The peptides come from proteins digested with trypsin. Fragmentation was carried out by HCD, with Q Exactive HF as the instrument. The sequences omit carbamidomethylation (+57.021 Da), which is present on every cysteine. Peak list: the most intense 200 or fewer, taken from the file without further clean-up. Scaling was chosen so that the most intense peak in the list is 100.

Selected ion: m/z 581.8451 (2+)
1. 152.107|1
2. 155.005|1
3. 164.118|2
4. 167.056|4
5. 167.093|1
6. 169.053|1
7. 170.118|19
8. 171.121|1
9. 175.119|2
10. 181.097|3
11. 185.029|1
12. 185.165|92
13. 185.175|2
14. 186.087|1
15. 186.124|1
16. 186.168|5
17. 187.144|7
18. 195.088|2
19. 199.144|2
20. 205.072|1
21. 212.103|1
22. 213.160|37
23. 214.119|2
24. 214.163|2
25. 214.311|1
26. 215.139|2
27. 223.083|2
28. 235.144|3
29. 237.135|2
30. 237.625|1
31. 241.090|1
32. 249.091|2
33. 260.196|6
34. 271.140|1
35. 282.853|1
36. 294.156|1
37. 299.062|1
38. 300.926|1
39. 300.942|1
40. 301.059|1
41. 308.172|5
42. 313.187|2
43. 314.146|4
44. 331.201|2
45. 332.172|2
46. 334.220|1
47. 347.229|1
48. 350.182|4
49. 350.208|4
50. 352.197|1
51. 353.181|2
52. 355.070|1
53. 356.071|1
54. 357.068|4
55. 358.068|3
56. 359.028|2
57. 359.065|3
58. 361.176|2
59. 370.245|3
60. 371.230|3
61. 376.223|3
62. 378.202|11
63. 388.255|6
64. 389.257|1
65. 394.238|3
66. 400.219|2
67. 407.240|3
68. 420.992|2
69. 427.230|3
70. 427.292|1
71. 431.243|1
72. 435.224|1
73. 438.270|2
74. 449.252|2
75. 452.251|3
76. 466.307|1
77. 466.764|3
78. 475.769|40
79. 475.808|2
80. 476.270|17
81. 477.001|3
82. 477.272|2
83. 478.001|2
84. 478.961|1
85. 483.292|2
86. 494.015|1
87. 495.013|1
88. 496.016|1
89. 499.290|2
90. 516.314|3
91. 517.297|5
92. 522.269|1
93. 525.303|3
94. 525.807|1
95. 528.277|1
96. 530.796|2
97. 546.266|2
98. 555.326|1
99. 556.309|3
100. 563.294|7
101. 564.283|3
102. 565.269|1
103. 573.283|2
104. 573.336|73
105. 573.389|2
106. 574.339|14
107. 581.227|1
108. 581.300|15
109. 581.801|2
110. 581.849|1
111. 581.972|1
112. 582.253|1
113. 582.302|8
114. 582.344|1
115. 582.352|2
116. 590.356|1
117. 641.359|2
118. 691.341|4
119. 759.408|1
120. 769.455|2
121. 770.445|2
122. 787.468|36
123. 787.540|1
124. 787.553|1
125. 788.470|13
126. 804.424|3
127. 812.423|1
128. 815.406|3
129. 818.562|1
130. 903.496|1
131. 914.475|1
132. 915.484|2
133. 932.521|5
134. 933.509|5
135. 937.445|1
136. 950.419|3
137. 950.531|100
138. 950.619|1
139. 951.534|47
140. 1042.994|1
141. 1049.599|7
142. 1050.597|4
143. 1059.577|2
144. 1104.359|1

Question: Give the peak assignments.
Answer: 260.196 is y(2) +LK | 388.255 is y(3) +Q | 516.314 is y(4) +Q | 573.336 is y(5) +G | 787.468 is y(6) +K(hib) | 394.238 is y(6)(2+) | 950.531 is y(7) +Y | 475.769 is y(7)(2+) | 1049.599 is y(8) +V | 525.303 is y(8)(2+) | 213.160 is b(2) +LV | 376.223 is b(3) +Y | 590.356 is b(4) +K(hib) | 903.496 is b(7) +GQQ | 452.251 is b(7)(2+) | 370.245 is y(3)-18 | 371.230 is y(3)-17 | 499.290 is y(4)-17 | 556.309 is y(5)-17 | 770.445 is y(6)-17 | 933.509 is y(7)-17 | 185.165 is a(2) | 581.849 is prec(2+) | 186.087 is internal-GQ | 314.146 is internal-GQQ | 350.208 is internal-YK(hib)-28 | 378.202 is internal-YK(hib) | 400.219 is internal-K(hib)GQ | 427.230 is internal-GQQL | 435.224 is internal-YK(hib)G | 477.272 is internal-VYK(hib) | 528.277 is internal-K(hib)GQQ | 214.163 is b(2) M+1 | 389.257 is y(3) M+1 | 476.270 is y(7)(2+) M+1 | 525.807 is y(8)(2+) M+1 | 574.339 is y(5) M+1 | 788.470 is y(6) M+1 | 951.534 is y(7) M+1 | 1050.597 is y(8) M+1

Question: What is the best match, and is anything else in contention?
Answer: LVYK(hib)GQQLK
Match confidence: probable

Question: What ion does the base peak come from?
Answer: Peak m/z 950.531 -> y(7): the last 7 residues (YKGQQLK), charge 1+.